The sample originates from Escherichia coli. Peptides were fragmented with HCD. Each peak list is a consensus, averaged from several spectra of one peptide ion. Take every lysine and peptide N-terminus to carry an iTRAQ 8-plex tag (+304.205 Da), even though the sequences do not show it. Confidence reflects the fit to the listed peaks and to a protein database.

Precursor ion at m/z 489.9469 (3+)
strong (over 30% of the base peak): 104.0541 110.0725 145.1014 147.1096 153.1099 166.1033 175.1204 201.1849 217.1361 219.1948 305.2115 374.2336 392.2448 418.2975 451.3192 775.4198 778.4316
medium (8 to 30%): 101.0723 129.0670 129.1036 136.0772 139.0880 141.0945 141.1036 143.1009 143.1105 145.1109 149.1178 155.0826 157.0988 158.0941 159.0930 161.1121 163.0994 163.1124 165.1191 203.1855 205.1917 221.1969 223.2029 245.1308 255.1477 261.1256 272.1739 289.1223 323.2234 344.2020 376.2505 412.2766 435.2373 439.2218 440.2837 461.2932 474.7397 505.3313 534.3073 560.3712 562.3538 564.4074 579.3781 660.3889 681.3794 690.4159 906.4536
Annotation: 101.0723 is Imm-Q, 136.0772 is Imm-Y, 158.0941 is y1-NH3, 175.1204 is y1, 255.1477 is y2-NH3, 272.1739 is y2, 305.2115 is intact tag, 344.2020 is internal PFV, 392.2448 is b1, 435.2373 is y3, 505.3313 is b2, 534.3073 is y4, 562.3538 is b3, 681.3794 is y5, 690.4159 is b4, 778.4316 is y6
First choice: SIGQPFVYPR
Certainty: confident, 99%
Intensity explained: 26%; Protein: Citrate synthase (gltA, P0ABH7); Position in protein: 180-189; Residues whose order the peaks leave open: none